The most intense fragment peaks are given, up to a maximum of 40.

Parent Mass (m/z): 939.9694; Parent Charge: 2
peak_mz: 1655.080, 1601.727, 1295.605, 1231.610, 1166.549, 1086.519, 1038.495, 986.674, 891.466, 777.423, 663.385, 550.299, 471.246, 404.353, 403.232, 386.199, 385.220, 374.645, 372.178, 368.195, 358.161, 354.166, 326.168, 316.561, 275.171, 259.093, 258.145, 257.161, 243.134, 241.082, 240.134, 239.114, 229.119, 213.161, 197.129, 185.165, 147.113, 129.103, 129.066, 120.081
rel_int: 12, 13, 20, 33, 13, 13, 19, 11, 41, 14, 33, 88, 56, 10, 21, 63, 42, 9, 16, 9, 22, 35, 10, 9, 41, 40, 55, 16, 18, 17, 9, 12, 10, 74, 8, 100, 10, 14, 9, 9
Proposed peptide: LVEEIEQM(+15.99)NNLFQQK (prob. 0.99)
Molecular formula: C81H131N21O28S | Calculated monoisotopic mass: 1877.9193 Da | Precursor mass error: +2.6 ppm | Backbone bonds with an ion: 12 of 14
Labelled peaks:
147.113 → y1
275.171 → y2
403.232 → y3
550.299 → y4
663.385 → y5
777.423 → y6
891.466 → y7
1038.495 → y8
1166.549 → y9
1295.605 → y10
213.161 → b2
471.246 → b4
129.103 → y1-H2O
257.161 → y2-H2O
258.145 → y2-NH3
385.220 → y3-H2O
386.199 → y3-NH3
1231.610 → y10-CH4SO
185.165 → a2
229.119 → int. VE
241.082 → int. EE-H2O
243.134 → int. EI
259.093 → int. EE
354.166 → int. EEI-H2O
358.161 → int. VEE
372.178 → int. EEI
120.081 → immonium F

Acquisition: Sampled organism(s): Homo sapiens. The proteins were cleaved with trypsin. Peptides were fragmented with HCD.